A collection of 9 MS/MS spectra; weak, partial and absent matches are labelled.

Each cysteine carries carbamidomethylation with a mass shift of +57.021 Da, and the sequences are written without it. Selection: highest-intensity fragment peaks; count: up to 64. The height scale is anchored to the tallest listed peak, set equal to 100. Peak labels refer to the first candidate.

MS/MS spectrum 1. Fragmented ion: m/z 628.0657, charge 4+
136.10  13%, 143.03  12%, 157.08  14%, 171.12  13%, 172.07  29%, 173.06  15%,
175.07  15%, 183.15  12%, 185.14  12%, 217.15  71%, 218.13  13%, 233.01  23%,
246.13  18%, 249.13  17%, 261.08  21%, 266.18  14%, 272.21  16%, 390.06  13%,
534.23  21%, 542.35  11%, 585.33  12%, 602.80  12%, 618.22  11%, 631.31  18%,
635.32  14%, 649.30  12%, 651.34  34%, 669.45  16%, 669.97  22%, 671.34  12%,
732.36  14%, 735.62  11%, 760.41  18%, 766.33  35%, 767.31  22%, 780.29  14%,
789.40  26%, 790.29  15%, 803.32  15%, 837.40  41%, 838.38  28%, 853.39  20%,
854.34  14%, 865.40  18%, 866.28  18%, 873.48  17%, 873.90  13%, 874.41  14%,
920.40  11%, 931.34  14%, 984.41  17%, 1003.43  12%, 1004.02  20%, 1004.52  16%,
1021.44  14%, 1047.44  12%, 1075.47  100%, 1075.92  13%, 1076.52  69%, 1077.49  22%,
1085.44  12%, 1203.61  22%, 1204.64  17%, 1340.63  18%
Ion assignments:
mz,ion
175.07,y_1
246.13,y_2
651.34,y_5
766.33,y_6
865.40,y_7
1203.61,y_10
602.80,y_10 2+
1340.63,y_11
671.34,y_11 2+
873.48,y_14 2+
1004.02,y_16 2+
585.33,b_10 2+
157.08,y_1-H2O
217.15,a_2
1075.47,y_9 or y_18 2+
136.10,imm Y
767.31,y_6 M+1
1204.64,y_10 M+1
Best candidate: MLN(deam)GSPYEYLHKPIVDYLEAR - highly likely

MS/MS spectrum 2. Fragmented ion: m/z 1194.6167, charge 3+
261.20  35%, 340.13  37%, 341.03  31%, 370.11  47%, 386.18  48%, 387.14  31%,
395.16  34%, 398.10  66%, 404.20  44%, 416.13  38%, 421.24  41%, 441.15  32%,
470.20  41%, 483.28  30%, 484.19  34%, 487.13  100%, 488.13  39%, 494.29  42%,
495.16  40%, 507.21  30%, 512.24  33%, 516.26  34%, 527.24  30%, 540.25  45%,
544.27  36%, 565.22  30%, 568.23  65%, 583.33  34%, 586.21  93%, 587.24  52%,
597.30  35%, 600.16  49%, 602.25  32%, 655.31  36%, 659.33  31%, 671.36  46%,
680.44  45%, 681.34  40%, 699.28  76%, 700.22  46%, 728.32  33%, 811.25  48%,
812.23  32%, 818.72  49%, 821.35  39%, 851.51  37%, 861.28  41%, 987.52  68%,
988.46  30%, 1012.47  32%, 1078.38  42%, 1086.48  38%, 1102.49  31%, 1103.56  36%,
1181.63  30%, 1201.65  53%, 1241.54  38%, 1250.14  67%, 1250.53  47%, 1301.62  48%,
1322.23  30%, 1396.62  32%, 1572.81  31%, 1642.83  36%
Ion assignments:
mz,ion
494.29,y_4
680.44,y_6
987.52,y_9
1102.49,y_10
1201.65,y_11
1642.83,y_16
1250.14,y_24 2+
416.13,b_5
487.13,b_6
586.21,b_7
699.28,b_8
1181.63,b_13
398.10,b_5-H2O
568.23,b_7-H2O
488.13,b_6 M+1
988.46,y_9 M+1
Best candidate: N(deam)GGADAVLIASNPLSTQDDVAASLVVDHGISVYAIK - highly likely

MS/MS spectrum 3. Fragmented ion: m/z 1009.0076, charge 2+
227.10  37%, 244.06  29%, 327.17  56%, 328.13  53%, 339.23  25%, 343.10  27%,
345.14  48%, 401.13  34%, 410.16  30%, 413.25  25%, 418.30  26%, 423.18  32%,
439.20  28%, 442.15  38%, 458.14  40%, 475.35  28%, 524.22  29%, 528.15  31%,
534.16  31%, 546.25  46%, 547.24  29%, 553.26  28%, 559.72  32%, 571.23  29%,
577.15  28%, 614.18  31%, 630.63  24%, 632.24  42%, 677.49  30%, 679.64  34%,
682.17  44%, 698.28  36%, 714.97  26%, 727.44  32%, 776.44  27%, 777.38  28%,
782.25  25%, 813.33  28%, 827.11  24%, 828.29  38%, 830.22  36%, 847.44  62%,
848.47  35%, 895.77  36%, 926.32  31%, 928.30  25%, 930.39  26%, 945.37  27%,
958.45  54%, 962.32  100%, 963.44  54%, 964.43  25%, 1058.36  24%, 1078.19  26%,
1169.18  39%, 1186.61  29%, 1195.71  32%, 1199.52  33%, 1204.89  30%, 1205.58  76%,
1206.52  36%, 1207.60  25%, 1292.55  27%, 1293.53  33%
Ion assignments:
mz,ion
418.30,y_4
475.35,y_5
546.25,y_6
776.44,y_8
847.44,y_9
962.32,y_10
244.06,b_2
345.14,b_3
458.14,b_4
813.33,b_7
1186.61,y_12-H2O
945.37,y_10-NH3 or y_18 2+
848.47,y_9 M+1
963.44,y_10 M+1
Best candidate: QDTIQQVEIN(deam)ATEAGSLAK - more likely than not / QDTIQ(deam)QVEINATEAGSLAK - less likely / QDTIQQ(deam)VEINATEAGSLAK - less likely
Localization is not certain.

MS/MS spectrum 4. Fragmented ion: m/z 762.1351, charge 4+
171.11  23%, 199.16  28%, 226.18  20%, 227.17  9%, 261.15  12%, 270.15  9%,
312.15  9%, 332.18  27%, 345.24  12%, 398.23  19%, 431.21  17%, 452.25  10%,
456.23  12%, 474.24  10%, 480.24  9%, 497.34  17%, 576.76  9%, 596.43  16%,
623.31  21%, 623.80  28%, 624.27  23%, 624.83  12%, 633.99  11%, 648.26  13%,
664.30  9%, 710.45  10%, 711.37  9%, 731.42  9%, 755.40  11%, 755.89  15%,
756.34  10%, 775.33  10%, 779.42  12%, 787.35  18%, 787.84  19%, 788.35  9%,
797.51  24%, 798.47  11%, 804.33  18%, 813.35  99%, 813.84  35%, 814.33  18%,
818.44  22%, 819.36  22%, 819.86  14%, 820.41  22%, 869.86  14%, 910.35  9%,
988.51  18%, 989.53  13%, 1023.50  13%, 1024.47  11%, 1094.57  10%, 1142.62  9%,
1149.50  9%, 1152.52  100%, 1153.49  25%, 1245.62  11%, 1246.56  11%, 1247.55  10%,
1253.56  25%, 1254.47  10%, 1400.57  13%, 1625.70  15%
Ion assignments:
mz,ion
480.24,y_4
452.25,y_7 2+
819.36,y_15 2+
398.23,b_4
497.34,b_5
596.43,b_6
710.45,b_7
797.51,b_8
1023.50,b_10
731.42,b_15-H2O 2+
779.42,b_8-H2O or y_22 3+
798.47,b_8 M+1
1024.47,b_10 M+1
Best candidate: KGIVVVNSPEGNTIAAAEHALAM(diox)M(ox)LSMSR - less likely / KGIVVVNSPEGNTIAAAEHALAMM(ox)LSM(diox)SR - less likely
Localization is not certain.

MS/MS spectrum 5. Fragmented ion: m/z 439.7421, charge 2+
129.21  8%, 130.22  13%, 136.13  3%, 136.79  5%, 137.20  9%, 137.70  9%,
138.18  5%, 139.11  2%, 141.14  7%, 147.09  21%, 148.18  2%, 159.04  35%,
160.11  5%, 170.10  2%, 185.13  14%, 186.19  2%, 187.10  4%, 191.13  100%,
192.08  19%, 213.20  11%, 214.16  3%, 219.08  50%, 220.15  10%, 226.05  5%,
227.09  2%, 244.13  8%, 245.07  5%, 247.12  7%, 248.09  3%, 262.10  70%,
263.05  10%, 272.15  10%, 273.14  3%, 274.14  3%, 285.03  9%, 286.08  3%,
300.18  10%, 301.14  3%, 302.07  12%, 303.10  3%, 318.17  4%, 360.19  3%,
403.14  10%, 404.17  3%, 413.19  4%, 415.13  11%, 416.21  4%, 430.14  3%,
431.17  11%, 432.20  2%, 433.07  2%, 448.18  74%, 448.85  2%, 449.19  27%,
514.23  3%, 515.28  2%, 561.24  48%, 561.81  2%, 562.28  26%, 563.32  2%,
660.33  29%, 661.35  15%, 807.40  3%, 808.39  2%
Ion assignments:
mz,ion
147.09,y_1
262.10,y_2
448.18,y_3
561.24,y_4
660.33,y_5
807.40,y_6
219.08,b_2
318.17,b_3
244.13,y_2-H2O
430.14,y_3-H2O
272.15,y_4-H2O 2+
300.18,b_3-H2O
413.19,b_4-H2O
191.13,a_2
159.04,imm W
661.35,y_5 M+1
Best candidate: AFVLWDK - almost certain

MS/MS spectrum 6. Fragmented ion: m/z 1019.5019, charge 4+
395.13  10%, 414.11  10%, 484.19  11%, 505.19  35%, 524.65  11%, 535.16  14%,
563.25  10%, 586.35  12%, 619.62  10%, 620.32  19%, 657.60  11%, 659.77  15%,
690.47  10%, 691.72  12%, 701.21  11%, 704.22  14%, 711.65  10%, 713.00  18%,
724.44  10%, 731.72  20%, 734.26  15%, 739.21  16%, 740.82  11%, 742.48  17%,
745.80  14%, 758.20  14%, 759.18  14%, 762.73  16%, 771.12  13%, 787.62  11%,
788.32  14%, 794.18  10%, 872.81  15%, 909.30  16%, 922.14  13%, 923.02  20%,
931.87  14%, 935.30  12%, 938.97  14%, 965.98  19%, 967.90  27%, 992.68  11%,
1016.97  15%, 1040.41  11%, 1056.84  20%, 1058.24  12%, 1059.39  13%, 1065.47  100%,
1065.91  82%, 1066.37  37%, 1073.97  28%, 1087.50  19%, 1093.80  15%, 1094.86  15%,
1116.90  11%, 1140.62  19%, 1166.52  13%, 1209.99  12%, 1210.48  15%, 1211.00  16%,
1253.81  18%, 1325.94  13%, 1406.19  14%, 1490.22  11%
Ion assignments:
mz,ion
505.19,y_4
620.32,y_5
740.82,y_13 2+
1016.97,y_19 2+
1065.47,y_20 2+
1166.52,y_22 2+
1210.48,y_23 2+
1253.81,y_24 2+
395.13,b_4-H2O
Best candidate: QQGVTTLNKEPANTSSSTTPVATAPISTATENQEN(deam)SSRR - about even / QQGVTTLNKEPANTSSSTTPVATAPISTATEN(deam)QENSSRR - less likely / QQGVTTLNKEPANTSSSTTPVATAPISTATENQ(deam)ENSSRR - less likely
Localization is not certain.

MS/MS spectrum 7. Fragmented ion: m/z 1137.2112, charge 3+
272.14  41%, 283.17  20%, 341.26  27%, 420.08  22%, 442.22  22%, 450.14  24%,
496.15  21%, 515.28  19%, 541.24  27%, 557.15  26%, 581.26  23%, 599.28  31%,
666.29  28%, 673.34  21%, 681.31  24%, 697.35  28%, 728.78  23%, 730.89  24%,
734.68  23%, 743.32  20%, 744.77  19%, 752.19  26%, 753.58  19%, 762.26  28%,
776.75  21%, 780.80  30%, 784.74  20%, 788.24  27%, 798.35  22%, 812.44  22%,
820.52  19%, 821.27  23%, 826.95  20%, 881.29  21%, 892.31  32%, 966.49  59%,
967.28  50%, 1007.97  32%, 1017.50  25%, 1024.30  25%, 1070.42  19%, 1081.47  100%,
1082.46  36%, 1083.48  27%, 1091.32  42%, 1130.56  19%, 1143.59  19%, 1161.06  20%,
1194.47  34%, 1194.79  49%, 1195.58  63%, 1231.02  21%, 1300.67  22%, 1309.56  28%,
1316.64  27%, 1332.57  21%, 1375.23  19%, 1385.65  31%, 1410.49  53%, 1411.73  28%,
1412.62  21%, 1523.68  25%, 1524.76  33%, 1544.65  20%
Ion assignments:
mz,ion
272.14,y_2
762.26,y_6
966.49,y_8
1081.47,y_9
541.24,y_9 2+
1194.79,y_10
1309.56,y_11
1410.49,y_12
1523.68,y_13
780.80,b_15 2+
1082.46,y_9 M+1
Best candidate: AAEYM(ox)THAPNGSINSVGGIITDIN(deam)GFNYVNPR - highly likely

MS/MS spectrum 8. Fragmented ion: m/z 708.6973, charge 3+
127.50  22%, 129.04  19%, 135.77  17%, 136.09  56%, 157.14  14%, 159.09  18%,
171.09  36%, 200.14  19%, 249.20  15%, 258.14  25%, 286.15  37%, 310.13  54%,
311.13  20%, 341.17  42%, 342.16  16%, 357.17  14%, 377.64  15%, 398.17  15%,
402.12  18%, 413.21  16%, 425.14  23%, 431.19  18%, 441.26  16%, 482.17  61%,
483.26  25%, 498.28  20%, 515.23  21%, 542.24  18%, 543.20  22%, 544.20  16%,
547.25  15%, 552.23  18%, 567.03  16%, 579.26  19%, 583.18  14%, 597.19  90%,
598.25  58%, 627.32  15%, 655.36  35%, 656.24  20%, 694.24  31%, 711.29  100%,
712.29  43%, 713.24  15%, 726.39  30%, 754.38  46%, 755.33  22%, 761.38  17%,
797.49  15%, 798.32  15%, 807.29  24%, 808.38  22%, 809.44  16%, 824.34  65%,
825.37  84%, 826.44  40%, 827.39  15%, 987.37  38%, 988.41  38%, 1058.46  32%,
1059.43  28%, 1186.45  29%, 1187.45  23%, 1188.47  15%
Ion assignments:
mz,ion
310.13,y_2
425.14,y_3
482.17,y_4
597.19,y_5
711.29,y_6
824.34,y_7
987.37,y_8
1058.46,y_9
1186.45,y_11
286.15,b_2
357.17,b_3
542.24,b_5
655.36,b_6
754.38,b_7
825.37,b_8
498.28,b_10 2+
129.04,y_1-H2O
579.26,y_5-H2O
694.24,y_6-NH3
807.29,y_7-NH3
258.14,a_2
627.32,a_6
726.39,a_7 or y_14-H2O 2+
136.09,imm Y
159.09,imm W
483.26,y_4 M+1
712.29,y_6 M+1
755.33,b_7 M+1
826.44,b_8 M+1
1187.45,y_11 M+1
Best candidate: VWAQGIVAIGAAYLNN(deam)GDYK - highly likely

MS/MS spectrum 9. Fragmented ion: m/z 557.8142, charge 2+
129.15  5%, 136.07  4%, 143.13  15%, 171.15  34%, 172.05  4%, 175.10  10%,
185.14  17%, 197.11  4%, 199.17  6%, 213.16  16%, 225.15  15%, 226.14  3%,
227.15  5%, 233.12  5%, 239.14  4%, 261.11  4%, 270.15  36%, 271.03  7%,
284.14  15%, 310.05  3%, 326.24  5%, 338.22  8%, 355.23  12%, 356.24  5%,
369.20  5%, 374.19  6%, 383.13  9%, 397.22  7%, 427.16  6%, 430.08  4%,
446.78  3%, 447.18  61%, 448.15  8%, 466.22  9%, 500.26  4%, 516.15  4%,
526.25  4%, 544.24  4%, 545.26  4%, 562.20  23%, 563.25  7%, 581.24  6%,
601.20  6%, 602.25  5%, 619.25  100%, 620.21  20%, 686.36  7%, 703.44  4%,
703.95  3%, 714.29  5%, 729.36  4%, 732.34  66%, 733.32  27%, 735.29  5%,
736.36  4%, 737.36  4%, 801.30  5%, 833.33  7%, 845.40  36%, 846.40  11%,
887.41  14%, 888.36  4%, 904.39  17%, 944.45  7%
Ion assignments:
mz,ion
175.10,y_1
447.18,y_5
562.20,y_6
619.25,y_7
732.34,y_8
845.40,y_9
944.45,y_10
171.15,b_2
270.15,b_3
383.13,b_4
430.08,y_5-NH3
544.24,y_6-H2O
601.20,y_7-H2O
714.29,y_8-H2O
143.13,a_2
355.23,a_4
448.15,y_5 M+1
563.25,y_6 M+1
620.21,y_7 M+1
733.32,y_8 M+1
846.40,y_9 M+1
Best candidate: VAVILGN(deam)GGASR - highly likely

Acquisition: The sample under study is from Trichodesmium erythraeum IMS101. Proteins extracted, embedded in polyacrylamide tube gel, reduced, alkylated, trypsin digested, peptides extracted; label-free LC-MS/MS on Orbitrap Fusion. Conditions of this sample: strain: IMS101. The proteins underwent trypsin digestion. Instrument: Orbitrap Fusion. Low-resolution MS/MS; allow 0.5 m/z on fragment masses.